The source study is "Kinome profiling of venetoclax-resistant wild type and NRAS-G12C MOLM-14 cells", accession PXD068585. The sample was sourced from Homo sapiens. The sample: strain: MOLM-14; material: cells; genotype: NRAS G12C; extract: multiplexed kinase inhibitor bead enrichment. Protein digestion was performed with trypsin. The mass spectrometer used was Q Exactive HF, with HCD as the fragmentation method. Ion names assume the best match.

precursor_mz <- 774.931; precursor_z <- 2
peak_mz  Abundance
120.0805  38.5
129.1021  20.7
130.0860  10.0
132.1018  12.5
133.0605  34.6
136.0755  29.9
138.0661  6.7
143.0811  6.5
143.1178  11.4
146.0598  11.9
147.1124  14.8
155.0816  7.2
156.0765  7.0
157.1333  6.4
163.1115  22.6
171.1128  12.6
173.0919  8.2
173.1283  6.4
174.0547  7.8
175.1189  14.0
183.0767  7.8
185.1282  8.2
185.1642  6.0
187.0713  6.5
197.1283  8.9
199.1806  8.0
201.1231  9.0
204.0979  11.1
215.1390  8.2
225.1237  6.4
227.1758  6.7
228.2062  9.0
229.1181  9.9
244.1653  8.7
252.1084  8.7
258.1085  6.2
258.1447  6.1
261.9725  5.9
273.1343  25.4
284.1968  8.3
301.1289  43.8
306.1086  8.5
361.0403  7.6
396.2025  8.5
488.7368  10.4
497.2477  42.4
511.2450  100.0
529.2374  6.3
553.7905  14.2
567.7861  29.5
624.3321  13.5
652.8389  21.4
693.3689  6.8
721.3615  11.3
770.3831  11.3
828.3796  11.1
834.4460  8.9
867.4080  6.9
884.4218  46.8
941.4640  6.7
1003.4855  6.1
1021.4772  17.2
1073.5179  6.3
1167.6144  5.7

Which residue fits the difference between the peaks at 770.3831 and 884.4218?
gap=114.0387; residue=asparagine (N); residue mass=114.0429

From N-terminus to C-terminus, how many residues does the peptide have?
13 residues.

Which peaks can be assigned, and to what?
132.1018 [y1], 136.0755 [immonium Y], 143.1178 [int LG-28], 171.1128 [int LG], 201.1231 [int LD-28], 227.1758 [y2-18], 229.1181 [int LD], 252.1084 [int NH], 273.1343 [a2], 284.1968 [y3-18], 301.1289 [b2], 396.2025 [b3-18], 511.2450 [b8(2+)], 529.2374 [b4], 567.7861 [b9(2+)], 624.3321 [b10(2+)], 652.8389 [b11(2+)], 770.3831 [b6], 867.4080 [b7-17], 884.4218 [b7], 1003.4855 [b8-18], 1021.4772 [b8]

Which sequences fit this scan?
HYLDQLNHILGIL
Confidence in the match: very strong

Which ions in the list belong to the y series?
y1.

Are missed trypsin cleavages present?
No.

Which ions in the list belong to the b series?
b2, b4, b6, b7, b8, b9, b10 and b11.